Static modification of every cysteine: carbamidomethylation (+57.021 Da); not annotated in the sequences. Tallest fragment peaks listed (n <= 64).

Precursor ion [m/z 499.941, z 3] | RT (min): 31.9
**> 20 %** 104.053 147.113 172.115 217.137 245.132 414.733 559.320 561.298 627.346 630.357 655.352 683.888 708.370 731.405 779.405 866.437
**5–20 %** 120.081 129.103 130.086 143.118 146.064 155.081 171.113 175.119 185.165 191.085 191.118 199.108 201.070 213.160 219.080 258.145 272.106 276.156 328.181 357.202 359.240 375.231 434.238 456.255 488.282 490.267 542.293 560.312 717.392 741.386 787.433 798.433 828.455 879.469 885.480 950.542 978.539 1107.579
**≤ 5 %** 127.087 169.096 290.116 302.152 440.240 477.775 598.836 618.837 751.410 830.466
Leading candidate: MLGIERPPTQVEK (firm, 99%)
Formula: C65H112N18O20S
Calculated mass: 1496.8021 Da
Cleavages seen: 8 of 12
Stretches of unproven order: P7-V11
Marked peaks:
y1: 147.11
y2: 276.16
y7: 798.43
y8^2: 477.78
y9^2: 542.29
y10^2: 598.84
y11^2: 627.35
y12^2: 683.89
b2: 245.13
b3: 302.15
y1-H2O: 129.10
y1-NH3: 130.09
y2-H2O: 258.15
y11-NH3^2: 618.84
a2: 217.14
int. GIER: 456.26
imm M: 104.05
Probable second peptide in the scan: MSAFADTVR (2+), giving y1 175.12, b2 219.08, b3 290.12, y5 561.30, y6 708.37, y7 779.41, y8 866.44

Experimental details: Species sampled: Frankia alni ACN14a. Sample conditions: strain: ACN14a. The digesting enzyme was trypsin. MS/MS acquired on Q Exactive.